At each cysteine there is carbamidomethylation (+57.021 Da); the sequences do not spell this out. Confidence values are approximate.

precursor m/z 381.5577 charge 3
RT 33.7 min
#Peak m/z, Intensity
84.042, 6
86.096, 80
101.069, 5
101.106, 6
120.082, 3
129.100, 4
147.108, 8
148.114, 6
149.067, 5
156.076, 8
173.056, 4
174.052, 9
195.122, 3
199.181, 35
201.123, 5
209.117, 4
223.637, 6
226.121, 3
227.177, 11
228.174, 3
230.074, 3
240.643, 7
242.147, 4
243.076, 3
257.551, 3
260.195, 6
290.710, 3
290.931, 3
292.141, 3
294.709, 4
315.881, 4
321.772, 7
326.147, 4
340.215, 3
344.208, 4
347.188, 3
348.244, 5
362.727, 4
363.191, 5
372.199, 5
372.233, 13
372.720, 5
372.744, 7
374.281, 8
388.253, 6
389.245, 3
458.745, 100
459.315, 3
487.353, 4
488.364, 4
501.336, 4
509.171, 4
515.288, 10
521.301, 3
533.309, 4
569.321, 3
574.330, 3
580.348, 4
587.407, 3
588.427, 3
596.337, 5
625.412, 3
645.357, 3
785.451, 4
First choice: LIGGDLDGVRK
Match probability: 0.85
Alternatives: none of these - 0.15
PTMs: none | Molecular formula: C49H87N15O16 | Theoretical neutral mass: 1141.6455 Da | Mass error: +5.0 ppm | Intensity explained: 51% | Bonds covered: 4 of 10 | Source protein: Proton pump-interactor 1 (L484_011324, W9QMM9) | Protein positions: 302-312 | Measured neutral mass: 1141.651 Da | Residues whose order the peaks leave open: G3-D5, D7-K11
Ion assignments: y5 = 574.330, y6++ = 344.208, y9++ = 458.745, y10++ = 515.288, b2 = 227.177, b6 = 569.321, a2 = 199.181, int(GD) = 173.056, imm L/I = 86.096, imm K = 101.106

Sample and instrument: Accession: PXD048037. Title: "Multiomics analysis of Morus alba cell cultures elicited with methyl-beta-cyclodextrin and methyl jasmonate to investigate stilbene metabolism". The analysed material came from Morus alba. Sample details: material: suspension culture cells; extract: total protein, phenol extraction, tryptic digest; time: 24 h. Cleavage enzyme: trypsin. How were the spectra acquired? On 6550 iFunnel Q-TOF LC/MS, using CID.